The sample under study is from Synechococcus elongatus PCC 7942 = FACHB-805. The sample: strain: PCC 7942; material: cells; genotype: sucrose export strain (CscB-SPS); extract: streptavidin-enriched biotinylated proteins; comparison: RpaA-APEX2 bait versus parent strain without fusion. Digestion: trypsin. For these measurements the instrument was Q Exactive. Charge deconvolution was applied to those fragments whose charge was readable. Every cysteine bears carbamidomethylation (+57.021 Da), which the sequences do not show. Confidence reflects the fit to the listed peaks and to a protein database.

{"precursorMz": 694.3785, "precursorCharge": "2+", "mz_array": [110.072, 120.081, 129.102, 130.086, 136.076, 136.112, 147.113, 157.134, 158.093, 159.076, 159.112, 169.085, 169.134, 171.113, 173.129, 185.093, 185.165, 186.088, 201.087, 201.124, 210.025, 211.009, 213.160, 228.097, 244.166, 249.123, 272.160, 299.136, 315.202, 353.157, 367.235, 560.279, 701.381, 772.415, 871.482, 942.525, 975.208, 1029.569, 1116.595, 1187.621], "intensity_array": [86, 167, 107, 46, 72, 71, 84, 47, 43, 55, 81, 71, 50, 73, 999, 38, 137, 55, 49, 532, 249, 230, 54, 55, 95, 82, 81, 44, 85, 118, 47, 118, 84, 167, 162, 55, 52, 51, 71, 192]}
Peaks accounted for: a2 (173.129), b2 (201.124), y13 (1187.621), y8 (772.415), y9 (871.482), y1-H2O (129.102), y2 (244.166), y3 (315.202), y7 (701.381), y1 (147.113), b3 (272.160), int VA (171.113), y12 (1116.595), int AS (159.076), y10 (942.525), y11 (1029.569), y1-NH3 (130.086)
Putative IDs: {"TVASSAVASALDAPK": 0.99}
PTMs: none; Elemental formula: C59H102N16O22; Theoretical neutral mass: 1386.7355 Da; Intensity explained: 59%; Backbone bonds with an ion: 10 of 14; From protein: CobW C-terminal domain-containing protein (Synpcc7942_0956, Q31PN3); Position in protein: 2-16; Organism: Synechococcus elongatus; Residues whose order the peaks leave open: T1-V2, S9-D12